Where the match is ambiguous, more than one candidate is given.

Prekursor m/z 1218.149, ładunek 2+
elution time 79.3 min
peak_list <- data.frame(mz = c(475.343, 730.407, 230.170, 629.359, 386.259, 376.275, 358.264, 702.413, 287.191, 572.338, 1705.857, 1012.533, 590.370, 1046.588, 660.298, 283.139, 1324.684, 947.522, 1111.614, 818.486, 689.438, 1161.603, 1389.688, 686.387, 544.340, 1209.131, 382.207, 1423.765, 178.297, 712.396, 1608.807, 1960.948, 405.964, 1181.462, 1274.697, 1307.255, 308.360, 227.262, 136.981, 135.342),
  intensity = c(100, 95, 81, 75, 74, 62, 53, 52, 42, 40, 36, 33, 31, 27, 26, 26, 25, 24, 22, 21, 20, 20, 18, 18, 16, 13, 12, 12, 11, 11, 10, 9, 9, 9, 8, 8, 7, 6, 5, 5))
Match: [TMT6plex]-GVWGTPGQVYDVEEVDVK[TMT6plex] 0.99
PTMs: a TMT 6/10/11-plex tag on the N-terminus and a TMT 6/10/11-plex tag on K18
Molecular formula: C105[13C]8H173N23[15N]2O34
Theoretical neutral mass: 2434.2786 Da
Matched intensity: 93%
Backbone bonds with an ion: 16 of 17
Observed mass: 2434.283 Da
Order not shown by the fragments: G7-Q8
Matched peaks: 230.170 -> tag ion, 283.139 -> PGQ internal, 287.191 -> b1, 358.264 -> a2, 376.275 -> y1, 382.207 -> PGQV internal, 386.259 -> b2, 475.343 -> y2, 544.340 -> a3, 572.338 -> b3, 590.370 -> y3, 629.359 -> b4, 660.298 -> PGQVYD internal, 689.438 -> y4, 702.413 -> a5, 712.396 -> b5-H2O, 730.407 -> b5, 818.486 -> y5, 947.522 -> y6, 1012.533 -> b8, 1046.588 -> y7, 1111.614 -> b9, 1161.603 -> y8, 1209.131 -> precursor-H2O 2+, 1324.684 -> y9, 1389.688 -> b11, 1423.765 -> y10, 1608.807 -> y12, 1705.857 -> y13, 1960.948 -> b16

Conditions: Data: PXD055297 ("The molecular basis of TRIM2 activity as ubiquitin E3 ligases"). The study covers Homo sapiens and Mus musculus. Sample conditions: method: TMT isobaric labelling, high pH reversed-phase fractionation, nanoLC-MS/MS DDA; fraction: fraction 11. Enzymatic digestion was performed using trypsin. The data were collected using HCD fragmentation.